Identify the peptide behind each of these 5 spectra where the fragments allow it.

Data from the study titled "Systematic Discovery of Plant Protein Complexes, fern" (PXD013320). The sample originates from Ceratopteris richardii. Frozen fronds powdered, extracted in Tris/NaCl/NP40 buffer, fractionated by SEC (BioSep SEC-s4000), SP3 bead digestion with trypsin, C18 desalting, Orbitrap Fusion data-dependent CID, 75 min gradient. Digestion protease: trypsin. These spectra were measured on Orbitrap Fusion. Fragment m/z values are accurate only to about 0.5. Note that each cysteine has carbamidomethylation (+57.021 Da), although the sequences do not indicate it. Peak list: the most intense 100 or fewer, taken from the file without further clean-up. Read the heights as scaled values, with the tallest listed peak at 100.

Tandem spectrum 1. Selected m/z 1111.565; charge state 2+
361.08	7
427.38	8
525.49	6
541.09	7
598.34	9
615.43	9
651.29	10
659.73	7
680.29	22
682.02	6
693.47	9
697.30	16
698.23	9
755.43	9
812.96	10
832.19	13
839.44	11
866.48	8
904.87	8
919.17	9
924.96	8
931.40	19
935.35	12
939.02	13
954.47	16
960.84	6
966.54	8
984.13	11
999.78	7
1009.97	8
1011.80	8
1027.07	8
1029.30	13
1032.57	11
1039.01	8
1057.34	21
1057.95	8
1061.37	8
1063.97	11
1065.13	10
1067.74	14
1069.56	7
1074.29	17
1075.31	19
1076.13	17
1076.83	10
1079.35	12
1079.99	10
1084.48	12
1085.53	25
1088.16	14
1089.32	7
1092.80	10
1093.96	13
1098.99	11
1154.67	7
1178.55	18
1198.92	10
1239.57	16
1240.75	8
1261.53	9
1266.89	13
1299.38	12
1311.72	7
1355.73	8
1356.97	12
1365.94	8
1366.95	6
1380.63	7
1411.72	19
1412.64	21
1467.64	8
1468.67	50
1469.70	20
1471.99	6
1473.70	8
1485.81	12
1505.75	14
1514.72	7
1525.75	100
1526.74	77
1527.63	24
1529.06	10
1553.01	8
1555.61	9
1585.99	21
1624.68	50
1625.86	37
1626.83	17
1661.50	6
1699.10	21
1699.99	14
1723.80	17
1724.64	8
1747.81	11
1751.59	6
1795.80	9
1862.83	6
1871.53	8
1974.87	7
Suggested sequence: GQELAVVGGGDTATEEALYLTK [uncertain] / GQELAVVGGGDTATEEAIYLTK [uncertain]
The I/L forms fit the peaks equally well.
Ion assignments, assuming the first:
m/z 1525.75: y15
m/z 1526.74: y15 isotope
m/z 1624.68: y16
m/z 1468.67: y14
m/z 1625.86: y16 isotope
m/z 680.29: b7-NH3
m/z 1412.64: y13 isotope
m/z 1469.70: y14 isotope
m/z 1411.72: y13
m/z 1723.80: y17
m/z 954.47: y19++
m/z 1239.57: y11 or b14-NH3
m/z 697.30: b7
m/z 1067.74: y9
m/z 1084.48: b12
m/z 812.96: y16++
m/z 598.34: b6
m/z 698.23: b7 isotope
m/z 1724.64: y17 isotope
m/z 966.54: y8
m/z 361.08: y3
m/z 1974.87: b20
m/z 1514.72: b16

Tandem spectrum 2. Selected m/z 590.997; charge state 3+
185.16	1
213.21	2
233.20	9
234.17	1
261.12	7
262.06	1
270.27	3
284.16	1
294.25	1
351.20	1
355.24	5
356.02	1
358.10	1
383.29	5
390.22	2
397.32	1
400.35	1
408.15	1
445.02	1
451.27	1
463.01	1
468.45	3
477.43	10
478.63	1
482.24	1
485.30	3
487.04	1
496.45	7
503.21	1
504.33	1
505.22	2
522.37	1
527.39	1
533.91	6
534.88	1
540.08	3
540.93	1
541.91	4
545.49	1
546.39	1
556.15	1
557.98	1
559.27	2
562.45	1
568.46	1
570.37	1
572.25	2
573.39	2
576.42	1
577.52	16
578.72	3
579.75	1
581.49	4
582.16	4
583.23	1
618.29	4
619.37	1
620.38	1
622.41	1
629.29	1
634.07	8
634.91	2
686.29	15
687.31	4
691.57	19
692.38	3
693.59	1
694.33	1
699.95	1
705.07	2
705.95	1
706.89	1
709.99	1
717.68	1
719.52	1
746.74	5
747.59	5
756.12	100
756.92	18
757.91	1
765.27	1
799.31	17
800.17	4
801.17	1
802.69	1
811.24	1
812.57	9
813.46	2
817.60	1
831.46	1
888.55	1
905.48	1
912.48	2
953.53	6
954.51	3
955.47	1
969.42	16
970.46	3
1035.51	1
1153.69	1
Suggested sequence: FLEDISIPHVVLFNK [secure]
Ion assignments:
m/z 756.12: y13++ or b13++
m/z 691.57: y12++
m/z 577.52: y10++
m/z 477.43: y8++
m/z 812.57: y14++
m/z 233.20: a2
m/z 634.07: y11++
m/z 533.91: y9++
m/z 953.53: y8
m/z 618.29: b5
m/z 954.51: y8 isotope
m/z 505.22: b4
m/z 619.37: b5 isotope

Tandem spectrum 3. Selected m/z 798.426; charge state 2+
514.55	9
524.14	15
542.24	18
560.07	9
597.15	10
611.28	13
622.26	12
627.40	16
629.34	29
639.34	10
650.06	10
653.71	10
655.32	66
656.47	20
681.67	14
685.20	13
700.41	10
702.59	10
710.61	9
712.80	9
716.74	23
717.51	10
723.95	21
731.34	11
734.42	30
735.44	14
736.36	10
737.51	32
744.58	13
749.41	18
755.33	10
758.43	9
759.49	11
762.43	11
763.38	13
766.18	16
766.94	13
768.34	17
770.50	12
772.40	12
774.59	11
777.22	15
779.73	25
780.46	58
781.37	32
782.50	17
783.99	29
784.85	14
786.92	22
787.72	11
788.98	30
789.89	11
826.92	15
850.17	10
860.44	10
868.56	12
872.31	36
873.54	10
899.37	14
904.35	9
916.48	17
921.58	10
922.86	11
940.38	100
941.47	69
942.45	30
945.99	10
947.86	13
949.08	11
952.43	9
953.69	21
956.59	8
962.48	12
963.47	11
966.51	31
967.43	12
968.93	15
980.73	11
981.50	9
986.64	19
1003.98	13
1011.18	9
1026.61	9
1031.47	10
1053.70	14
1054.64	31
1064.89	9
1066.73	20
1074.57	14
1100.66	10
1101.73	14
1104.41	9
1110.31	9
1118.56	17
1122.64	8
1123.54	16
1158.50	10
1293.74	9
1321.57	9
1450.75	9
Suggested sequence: FSGGFDIATLLQAQK [probable]
Ion assignments:
m/z 872.31: y8
m/z 611.28: b6
m/z 700.41: y6
m/z 1100.66: y10
m/z 1321.57: b13
m/z 1122.64: b11

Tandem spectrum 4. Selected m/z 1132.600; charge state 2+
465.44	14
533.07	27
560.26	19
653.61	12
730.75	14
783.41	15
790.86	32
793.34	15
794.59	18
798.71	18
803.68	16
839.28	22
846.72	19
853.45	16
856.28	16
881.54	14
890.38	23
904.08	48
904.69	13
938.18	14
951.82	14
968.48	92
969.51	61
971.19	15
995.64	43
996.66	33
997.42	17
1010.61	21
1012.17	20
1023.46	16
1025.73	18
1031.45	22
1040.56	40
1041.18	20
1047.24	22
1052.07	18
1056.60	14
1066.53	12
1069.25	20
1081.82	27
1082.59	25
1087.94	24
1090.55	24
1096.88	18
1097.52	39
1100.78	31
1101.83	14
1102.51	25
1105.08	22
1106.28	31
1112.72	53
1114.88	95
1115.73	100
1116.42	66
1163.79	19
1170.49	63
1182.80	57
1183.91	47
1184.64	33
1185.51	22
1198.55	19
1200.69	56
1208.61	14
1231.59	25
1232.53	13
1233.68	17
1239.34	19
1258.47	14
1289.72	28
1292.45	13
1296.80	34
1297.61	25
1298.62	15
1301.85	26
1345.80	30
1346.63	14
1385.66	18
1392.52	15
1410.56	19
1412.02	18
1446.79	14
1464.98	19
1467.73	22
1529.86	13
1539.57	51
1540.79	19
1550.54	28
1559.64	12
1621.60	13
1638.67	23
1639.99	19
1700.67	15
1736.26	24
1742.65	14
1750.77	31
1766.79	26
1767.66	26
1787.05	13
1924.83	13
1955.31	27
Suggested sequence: TGNLLQVEINTISSSFAGLGSR [probable]
Ion assignments:
m/z 968.48: y10
m/z 969.51: y10 isotope
m/z 1182.80: y12
m/z 1183.91: y12 isotope
m/z 1296.80: y13
m/z 1081.82: y11
m/z 1297.61: y13 isotope
m/z 560.26: y6
m/z 794.59: y8
m/z 881.54: y9

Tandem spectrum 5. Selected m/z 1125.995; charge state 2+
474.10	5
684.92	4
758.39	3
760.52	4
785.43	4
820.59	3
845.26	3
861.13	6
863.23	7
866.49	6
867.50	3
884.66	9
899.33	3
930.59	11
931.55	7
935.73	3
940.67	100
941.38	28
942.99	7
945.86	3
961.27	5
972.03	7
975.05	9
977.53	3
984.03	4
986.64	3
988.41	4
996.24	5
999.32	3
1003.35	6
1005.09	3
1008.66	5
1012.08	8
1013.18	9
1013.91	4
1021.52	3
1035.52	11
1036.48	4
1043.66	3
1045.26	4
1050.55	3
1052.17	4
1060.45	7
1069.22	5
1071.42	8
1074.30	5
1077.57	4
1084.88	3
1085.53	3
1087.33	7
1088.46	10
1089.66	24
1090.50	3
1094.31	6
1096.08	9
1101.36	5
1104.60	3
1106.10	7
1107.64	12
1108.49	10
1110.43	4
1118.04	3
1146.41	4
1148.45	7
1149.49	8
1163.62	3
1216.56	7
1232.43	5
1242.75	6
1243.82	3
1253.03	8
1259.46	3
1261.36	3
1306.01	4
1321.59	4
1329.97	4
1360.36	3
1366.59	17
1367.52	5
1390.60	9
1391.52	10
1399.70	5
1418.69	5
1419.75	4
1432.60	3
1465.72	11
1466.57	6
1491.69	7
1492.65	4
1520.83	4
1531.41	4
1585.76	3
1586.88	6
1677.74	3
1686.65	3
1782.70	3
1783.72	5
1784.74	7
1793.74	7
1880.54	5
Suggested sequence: VEMVDWTGGQIGDNDSADDVK [probable]
Ion assignments:
m/z 1035.52: y10
m/z 1390.60: y14
m/z 1491.69: y15
m/z 1148.45: y11
m/z 1216.56: b11
m/z 760.52: b6
m/z 1492.65: y15 isotope
m/z 1036.48: y10 isotope
m/z 1677.74: y16
m/z 1686.65: b16-H2O
m/z 1259.46: y12-NH3
m/z 1085.53: b10-H2O